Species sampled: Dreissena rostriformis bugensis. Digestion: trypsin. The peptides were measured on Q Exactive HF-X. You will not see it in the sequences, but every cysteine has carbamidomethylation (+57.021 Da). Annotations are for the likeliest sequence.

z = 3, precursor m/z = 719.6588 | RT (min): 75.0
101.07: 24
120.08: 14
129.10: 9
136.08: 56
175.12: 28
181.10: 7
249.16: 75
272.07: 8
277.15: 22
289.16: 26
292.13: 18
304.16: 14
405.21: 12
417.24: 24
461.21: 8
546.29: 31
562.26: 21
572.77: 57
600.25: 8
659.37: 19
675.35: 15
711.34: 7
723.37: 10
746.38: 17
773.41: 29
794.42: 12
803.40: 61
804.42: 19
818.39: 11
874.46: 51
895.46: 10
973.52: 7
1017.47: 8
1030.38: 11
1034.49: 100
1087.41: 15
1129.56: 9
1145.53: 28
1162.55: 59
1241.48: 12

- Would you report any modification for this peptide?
  No modification to report.

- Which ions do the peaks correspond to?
  175.12,y1
289.16,y2
461.21,y4
562.26,y5
675.35,y6
746.38,y7
803.40,y8
1030.38,b8
1087.41,b9
1241.48,b11
101.07,Q immonium

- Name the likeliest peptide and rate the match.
  DQCDREPEGPGIGALTGDNR - very strong

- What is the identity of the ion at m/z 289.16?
  m/z 289.16 represents y2, namely the last 2 residues (NR), charge 1+.

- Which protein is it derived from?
  Choline/carnitine acyltransferase domain-containing protein (DPMN_058790, A0A9D4HFV6, Dreissena polymorpha), residues 25 to 44.